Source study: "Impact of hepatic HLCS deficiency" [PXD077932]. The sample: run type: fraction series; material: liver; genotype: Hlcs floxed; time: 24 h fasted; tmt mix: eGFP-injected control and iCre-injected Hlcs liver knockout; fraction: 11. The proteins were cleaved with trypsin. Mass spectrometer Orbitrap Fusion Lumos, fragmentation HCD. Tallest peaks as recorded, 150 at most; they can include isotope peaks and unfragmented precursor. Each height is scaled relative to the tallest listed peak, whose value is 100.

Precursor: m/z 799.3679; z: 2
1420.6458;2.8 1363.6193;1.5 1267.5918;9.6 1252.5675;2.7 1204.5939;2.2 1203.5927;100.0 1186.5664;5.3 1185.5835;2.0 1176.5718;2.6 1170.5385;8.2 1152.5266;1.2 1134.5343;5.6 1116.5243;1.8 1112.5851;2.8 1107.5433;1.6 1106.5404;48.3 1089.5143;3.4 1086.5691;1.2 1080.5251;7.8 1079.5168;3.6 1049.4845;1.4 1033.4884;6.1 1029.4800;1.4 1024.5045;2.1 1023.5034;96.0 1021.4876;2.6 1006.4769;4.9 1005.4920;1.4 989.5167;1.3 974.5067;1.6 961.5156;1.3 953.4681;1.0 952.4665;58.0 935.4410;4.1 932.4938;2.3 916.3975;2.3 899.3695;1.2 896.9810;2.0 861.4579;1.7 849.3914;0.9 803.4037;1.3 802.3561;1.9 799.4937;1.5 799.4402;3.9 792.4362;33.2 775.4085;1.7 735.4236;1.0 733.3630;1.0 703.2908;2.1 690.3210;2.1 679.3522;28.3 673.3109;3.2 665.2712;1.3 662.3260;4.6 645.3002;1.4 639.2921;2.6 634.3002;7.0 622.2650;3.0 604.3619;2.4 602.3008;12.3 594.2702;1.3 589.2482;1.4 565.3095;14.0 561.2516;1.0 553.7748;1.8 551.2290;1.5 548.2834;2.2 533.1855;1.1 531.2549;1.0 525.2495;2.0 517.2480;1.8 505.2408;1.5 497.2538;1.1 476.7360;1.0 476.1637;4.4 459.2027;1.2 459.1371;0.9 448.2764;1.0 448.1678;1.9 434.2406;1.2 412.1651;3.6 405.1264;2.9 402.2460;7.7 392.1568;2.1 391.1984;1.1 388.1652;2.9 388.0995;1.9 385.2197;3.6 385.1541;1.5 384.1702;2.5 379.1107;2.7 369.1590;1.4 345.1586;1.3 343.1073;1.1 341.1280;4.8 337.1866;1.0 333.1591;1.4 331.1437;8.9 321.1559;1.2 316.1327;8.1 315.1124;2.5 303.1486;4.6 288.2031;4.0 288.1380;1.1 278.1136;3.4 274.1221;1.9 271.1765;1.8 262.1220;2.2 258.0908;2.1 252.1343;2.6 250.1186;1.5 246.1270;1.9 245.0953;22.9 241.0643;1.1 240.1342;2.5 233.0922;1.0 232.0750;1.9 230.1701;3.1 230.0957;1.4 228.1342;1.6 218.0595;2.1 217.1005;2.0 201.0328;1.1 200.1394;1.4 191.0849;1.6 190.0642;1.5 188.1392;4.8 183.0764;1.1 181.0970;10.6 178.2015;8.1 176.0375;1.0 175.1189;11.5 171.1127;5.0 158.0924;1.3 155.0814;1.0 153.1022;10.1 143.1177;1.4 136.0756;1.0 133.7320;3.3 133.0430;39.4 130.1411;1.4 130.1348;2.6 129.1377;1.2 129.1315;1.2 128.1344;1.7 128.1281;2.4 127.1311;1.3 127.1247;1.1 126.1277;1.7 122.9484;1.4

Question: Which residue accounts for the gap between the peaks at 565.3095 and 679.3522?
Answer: Gap of 114.0427 observed, consistent with residue mass 114.0429 for asparagine (N).

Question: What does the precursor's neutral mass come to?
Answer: 1596.721 Da, which is the difference m/z − 1.00728 multiplied by 2.

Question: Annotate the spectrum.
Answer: 126.1277 is reporter ion; 127.1247 is reporter ion; 127.1311 is reporter ion; 128.1281 is reporter ion; 128.1344 is reporter ion; 129.1315 is reporter ion; 129.1377 is reporter ion; 130.1348 is reporter ion; 130.1411 is reporter ion; 133.0430 is immonium C(cam); 136.0756 is immonium Y; 143.1177 is a2+; 153.1022 is b2-H2O+; 158.0924 is y1-NH3+; 171.1127 is b2+; 175.1189 is y1+; 190.0642 is internal GC[Carbamidomethyl]-CO; 200.1394 is internal LN-CO; 217.1005 is internal PM[Oxidation]-CO; 218.0595 is internal GC[Carbamidomethyl]; 228.1342 is internal LN; 230.0957 is internal C[Carbamidomethyl]P-CO; 232.0750 is internal AC[Carbamidomethyl]; 245.0953 is internal PM[Oxidation]; 246.1270 is internal C[Carbamidomethyl]L-CO; 250.1186 is internal NY-CO; 258.0908 is internal C[Carbamidomethyl]P; 271.1765 is y2-NH3+; 274.1221 is internal C[Carbamidomethyl]L; 278.1136 is internal NY; 288.2031 is y2+; 303.1486 is a3+; 315.1124 is internal GC[Carbamidomethyl]P; 316.1327 is internal PM[Oxidation]A; 331.1437 is b3+; 345.1586 is internal AC[Carbamidomethyl]L; 379.1107 is internal M[Oxidation]AC[Carbamidomethyl]; 385.2197 is y3-NH3+; 388.1652 is internal C[Carbamidomethyl]LN; 391.1984 is internal LNY; 392.1568 is internal NYN; 402.2460 is y3+; 405.1264 is internal C[Carbamidomethyl]PM[Oxidation]; 459.2027 is internal AC[Carbamidomethyl]LN; 476.1637 is internal C[Carbamidomethyl]PM[Oxidation]A; 476.7360 is y7++; 505.2408 is internal LNYN; 548.2834 is y4-NH3+; 551.2290 is internal C[Carbamidomethyl]LNY; 565.3095 is y4+; 589.2482 is internal PM[Oxidation]AC[Carbamidomethyl]L; 602.3008 is y10-CH4SO++; 634.3002 is y10++; 662.3260 is y5-NH3+; 679.3522 is y5+; 703.2908 is internal PM[Oxidation]AC[Carbamidomethyl]LN; 775.4085 is y6-NH3+; 792.4362 is y6+; 935.4410 is y7-NH3+; 952.4665 is y7+; 953.4681 is y7+ M+1; 1006.4769 is y8-NH3+; 1023.5034 is y8+; 1024.5045 is y8+ M+1; 1106.5404 is y9-CH4SO+; 1107.5433 is y9-CH4SO+ M+1; 1170.5385 is y9+; 1203.5927 is y10-CH4SO+; 1204.5939 is y10-CH4SO+ M+1; 1267.5918 is y10+; 1363.6193 is y11-CH4SO+; 1420.6458 is y12-CH4SO+

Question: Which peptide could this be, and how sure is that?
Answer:
1. LGC[Carbamidomethyl]PM[Oxidation]AC[Carbamidomethyl]LNYNIR, secure

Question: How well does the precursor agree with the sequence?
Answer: From the calculated m/z, 799.3678, an error of +0.1 ppm follows.

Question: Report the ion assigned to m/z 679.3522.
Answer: Peak m/z 679.3522 -> y5+: the last 5 residues (NYNIR), charge 1+.

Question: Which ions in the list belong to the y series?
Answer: y1, y2, y3, y4, y5, y6, y7, y8, y9 and y10.

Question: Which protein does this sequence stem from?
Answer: Long-chain fatty acid transport protein 2 (Slc27a2, O35488), residues 127 to 139.